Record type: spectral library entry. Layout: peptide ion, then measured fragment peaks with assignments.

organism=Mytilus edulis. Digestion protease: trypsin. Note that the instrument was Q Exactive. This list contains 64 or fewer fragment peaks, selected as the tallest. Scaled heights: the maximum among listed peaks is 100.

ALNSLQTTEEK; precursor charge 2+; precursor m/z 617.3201
86.096 , 90 "immonium L/I"
87.055 , 16 "immonium N"
101.071 , 8 "immonium Q"
101.107 , 8 "immonium K"
102.055 , 19 "immonium E"
110.071 , 11
115.087 , 4
120.081 , 12
129.102 , 97 "y1-H2O"
130.086 , 16 "y1-NH3"
136.075 , 20
147.112 , 29 "y1"
157.061 , 6
157.133 , 100 "a2"
173.128 , 3
174.087 , 8 "NS-CO internal"
175.118 , 16
184.071 , 4 "NS-H2O internal"
185.091 , 4
185.128 , 40 "b2"
202.081 , 11 "NS internal"
213.087 , 3
226.118 , 17
228.133 , 9 "LN internal"
229.117 , 7
231.148 , 4
240.133 , 11
247.105 , 3
258.141 , 20 "y2-H2O"
276.152 , 25 "y2"
277.118 , 8
297.155 , 12 "LNS-H2O internal"
298.139 , 3
299.169 , 9 "b3"
314.134 , 3
315.164 , 13 "LNS internal"
355.160 , 16
358.159 , 9
368.190 , 7 "b4-H2O"
386.202 , 10 "b4"
387.187 , 21 "y3-H2O"
389.248 , 10
404.214 , 3
405.201 , 12 "y3"
466.228 , 9
501.265 , 91
506.245 , 17 "y4"
607.291 , 36 "y5"
717.341 , 16 "y6-H2O"
718.328 , 24 "y6-NH3"
731.321 , 13
734.333 , 31
735.350 , 32 "y6"
830.389 , 15
848.430 , 30 "y7"
917.451 , 3 "y8-H2O"
935.460 , 36 "y8"
936.479 , 12
941.418 , 4
959.430 , 27
1031.489 , 10 "y9-H2O"
1032.481 , 15 "y9-NH3"
1049.510 , 48 "y9"
1106.494 , 31
Match confidence: very strong, 99%

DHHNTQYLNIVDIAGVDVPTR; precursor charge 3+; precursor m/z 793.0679
175.119 , 10 "y1"
185.092 , 12
185.164 , 18
201.122 , 11
213.159 , 15
215.138 , 23
260.195 , 12
270.107 , 13
331.233 , 14
373.218 , 11 "y3"
446.260 , 19
448.685 , 14 "b7^2+"
472.223 , 13
472.287 , 22 "y4"
505.232 , 11 "b8^2+"
543.274 , 19
562.245 , 12 "b9^2+"
562.743 , 14 "b9^2+ M+1"
575.302 , 13
612.293 , 12
626.274 , 11
644.289 , 22
658.337 , 12
672.316 , 14
698.861 , 11
699.363 , 11
707.341 , 13
722.336 , 16
743.404 , 33 "y7"
757.369 , 27
772.385 , 33
814.441 , 36 "y8"
836.374 , 44
843.401 , 46
844.380 , 43
854.411 , 24
856.441 , 13
896.366 , 13 "b7"
907.415 , 47
925.411 , 30
926.432 , 17
942.455 , 26
943.438 , 100
944.453 , 69 "b17-H2O^2+"
953.477 , 11
1008.464 , 50
1028.511 , 14
1038.502 , 24
1042.544 , 24 "y10"
1045.517 , 45
1055.540 , 21
1056.522 , 77
1109.509 , 61
1123.488 , 13 "b9"
1125.522 , 13
1130.611 , 11
1141.606 , 15 "y11"
1154.611 , 11
1155.586 , 33
1158.592 , 26
1186.572 , 11
1204.571 , 13
1222.589 , 57
1321.666 , 11
Match confidence: very strong, 99%

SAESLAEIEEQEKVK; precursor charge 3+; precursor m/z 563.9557
127.086 , 12
129.102 , 25 "y1-H2O"
130.086 , 12 "y1-NH3"
131.081 , 100 "a2"
136.075 , 7
147.112 , 16 "y1"
155.081 , 22
157.133 , 7 "LA-CO internal"
159.076 , 55 "b2"
173.092 , 18 "AE-CO internal"
173.128 , 34 "SL-CO internal"
185.128 , 10 "LA internal"
197.128 , 7
199.071 , 17 "ES-H2O internal"
201.086 , 32 "AE internal"
201.123 , 24 "SL internal"
215.138 , 9 "EI-CO internal"
217.081 , 12 "ES internal"
240.134 , 9
243.133 , 9 "EI internal"
246.180 , 15 "y2"
249.098 , 12
258.107 , 10 "EQ internal"
266.150 , 8
268.164 , 13
270.108 , 11 "b3-H2O"
272.160 , 12 "SLA internal"
288.118 , 17 "b3"
294.145 , 9
312.154 , 34 "ESL-H2O internal"
314.170 , 15 "LAE internal"
330.165 , 10 "ESL internal"
369.139 , 7
374.276 , 17 "y3"
383.191 , 16
401.202 , 16 "AESL internal"
501.777 , 14 "y8^2+"
503.319 , 16 "y4"
512.235 , 10
557.293 , 12 "y9-H2O^2+"
566.297 , 8 "y9^2+"
601.815 , 25 "y10^2+"
614.337 , 8
629.276 , 7
631.377 , 18 "y5"
658.352 , 8 "y11^2+"
701.870 , 11 "y12^2+"
742.415 , 9 "y6-H2O"
743.354 , 14
760.421 , 35 "y6"
761.340 , 25
765.389 , 8
766.397 , 12 "y13^2+"
856.440 , 10
860.428 , 20
871.453 , 12 "y7-H2O"
889.461 , 86 "y7"
973.506 , 9
985.487 , 8
1002.547 , 56 "y8"
1056.519 , 13
1113.576 , 12 "y9-H2O"
1131.587 , 44 "y9"
1202.622 , 44 "y10"
Match confidence: very strong, 99%

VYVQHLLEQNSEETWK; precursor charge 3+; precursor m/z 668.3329
147.112 , 37 "y1"
159.091 , 41 "immonium W"
175.118 , 13
181.060 , 26
187.143 , 30
197.127 , 14
199.071 , 52 "SE-H2O internal"
199.179 , 13
201.122 , 14
214.154 , 14
217.081 , 18 "SE internal"
223.154 , 13 "HL-CO internal"
227.101 , 12
235.143 , 100 "a2"
249.096 , 18
251.149 , 26 "HL internal"
258.107 , 12 "EQ internal"
260.137 , 17
263.138 , 41 "b2"
266.124 , 13 "QH internal"
286.101 , 17
333.191 , 34 "y2"
365.192 , 48 "VQH internal"
434.239 , 36 "y3"
478.275 , 26 "VQHL internal"
528.255 , 13 "YVQH internal"
563.281 , 27 "y4"
591.359 , 17
604.309 , 12 "b10-NH3^2+"
613.338 , 14
615.817 , 17
621.332 , 13
627.318 , 18 "b5"
641.343 , 26
659.837 , 14
692.319 , 17 "y5"
709.343 , 16
720.412 , 13
740.407 , 23 "b6"
754.419 , 17
757.360 , 24 "y12^2+"
779.345 , 35 "y6"
835.352 , 24
844.492 , 56
853.480 , 16 "b7"
869.378 , 21
876.379 , 12 "y7-NH3"
883.464 , 15
893.398 , 38 "y7"
944.456 , 14
982.486 , 25
1004.437 , 20 "y8-NH3"
1014.552 , 12
1021.447 , 30 "y8"
1032.571 , 38
1095.552 , 25
1122.484 , 20
1133.475 , 20 "y9-NH3"
1150.495 , 28 "y9"
1246.556 , 16 "y10-NH3"
1263.583 , 44 "y10"
1376.671 , 17 "y11"
1513.719 , 12 "y12"
1514.699 , 12
Match confidence: very strong, 99%

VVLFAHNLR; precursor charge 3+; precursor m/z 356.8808
84.044 , 3
84.081 , 13
86.096 , 100 "immonium L/I"
91.057 , 6
103.054 , 2
110.071 , 37 "immonium H"
120.080 , 95 "immonium F"
125.127 , 1
129.102 , 11
130.086 , 3
136.075 , 6
147.112 , 7
161.095 , 9
169.134 , 1
171.148 , 70 "a2"
173.128 , 2
175.118 , 26 "y1"
176.120 , 3 "y1 M+1"
177.090 , 9
181.107 , 2 "AH-CO internal"
183.148 , 2
185.164 , 34 "VL-CO internal"
187.106 , 2
191.117 , 9 "FA-CO internal"
192.076 , 3
199.143 , 12 "b2"
200.139 , 2 "NL-CO internal"
209.102 , 14 "AH internal"
213.159 , 12 "VL internal"
219.112 , 2 "FA internal"
228.134 , 1 "NL internal"
233.164 , 40 "LF-CO internal"
249.184 , 26
252.108 , 7 "HN internal"
261.159 , 14 "LF internal"
270.155 , 59 "y4^2+"
281.160 , 1
285.008 , 2
286.010 , 6
288.154 , 6
288.201 , 11 "y2"
305.673 , 27 "y5^2+"
323.145 , 5 "AHN internal"
339.198 , 3
361.688 , 2
379.207 , 30 "y6^2+"
385.220 , 9 "y3-NH3"
402.192 , 2
402.244 , 35 "y3"
435.750 , 12 "y7^2+"
436.239 , 2
499.348 , 2
522.276 , 5 "y4-NH3"
539.303 , 53 "y4"
575.292 , 2
583.299 , 2
593.314 , 5 "y5-NH3"
610.339 , 96 "y5"
672.342 , 2
688.779 , 1
740.381 , 5 "y6-NH3"
757.406 , 63 "y6"
870.486 , 7 "y7"
1084.163 , 2
Match confidence: very strong, 99%